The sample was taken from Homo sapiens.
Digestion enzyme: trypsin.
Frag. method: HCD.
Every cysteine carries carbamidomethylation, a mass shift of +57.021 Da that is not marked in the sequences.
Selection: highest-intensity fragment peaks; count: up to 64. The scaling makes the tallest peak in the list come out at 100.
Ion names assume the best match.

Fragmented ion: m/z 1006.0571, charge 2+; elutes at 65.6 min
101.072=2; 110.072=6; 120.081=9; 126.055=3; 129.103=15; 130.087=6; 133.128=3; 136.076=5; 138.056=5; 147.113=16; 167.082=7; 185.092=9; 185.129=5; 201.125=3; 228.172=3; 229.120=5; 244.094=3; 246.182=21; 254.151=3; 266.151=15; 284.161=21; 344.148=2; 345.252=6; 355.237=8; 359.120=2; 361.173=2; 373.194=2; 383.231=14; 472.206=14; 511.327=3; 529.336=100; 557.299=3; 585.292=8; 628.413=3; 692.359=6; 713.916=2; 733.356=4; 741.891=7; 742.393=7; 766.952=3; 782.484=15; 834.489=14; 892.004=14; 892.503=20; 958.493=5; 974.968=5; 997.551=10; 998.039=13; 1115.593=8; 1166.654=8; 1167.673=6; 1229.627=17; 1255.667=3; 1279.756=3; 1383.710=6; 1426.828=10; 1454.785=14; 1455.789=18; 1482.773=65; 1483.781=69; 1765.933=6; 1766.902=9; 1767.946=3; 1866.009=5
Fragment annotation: {"147.113": "y1", "246.182": "y2", "345.252": "y3", "529.336": "y5", "628.413": "y6", "782.484": "y8", "1279.756": "y12", "1426.828": "y13", "713.916": "y13^2+", "834.489": "y15^2+", "892.004": "y16^2+", "229.120": "b2", "344.148": "b3", "472.206": "b4", "585.292": "b5", "1115.593": "b9", "1229.627": "b10", "1383.710": "b12", "692.359": "b12^2+", "1482.773": "b13", "741.891": "b13^2+", "1765.933": "b16", "129.103": "y1-H2O", "130.087": "y1-NH3", "228.172": "y2-H2O", "511.327": "y5-H2O", "201.125": "a2", "557.299": "a5", "1454.785": "a13", "997.551": "prec-NH3^2+", "167.082": "int PS-H2O", "185.092": "int PS", "244.094": "int DQ", "254.151": "int PGV", "266.151": "int VPS-H2O", "284.161": "int VPS", "359.120": "int DDQ", "383.231": "int VPSV", "101.072": "Imm-Q", "120.081": "Imm-F", "742.393": "b13^2+ M+1", "892.503": "y16^2+ M+1", "1455.789": "a13 M+1", "1483.781": "b13 M+1"}
Likeliest peptide: LDDQIFLNRNPGVPSVVK
P(correct): 0.99
Modifications: none
Molecular formula: C90H147N25O27
Theoretical neutral mass: 2010.0898 Da
Species: Homo sapiens
Residues whose order the peaks leave open: L1-D2, L7-R9, P11-G12, P14-S15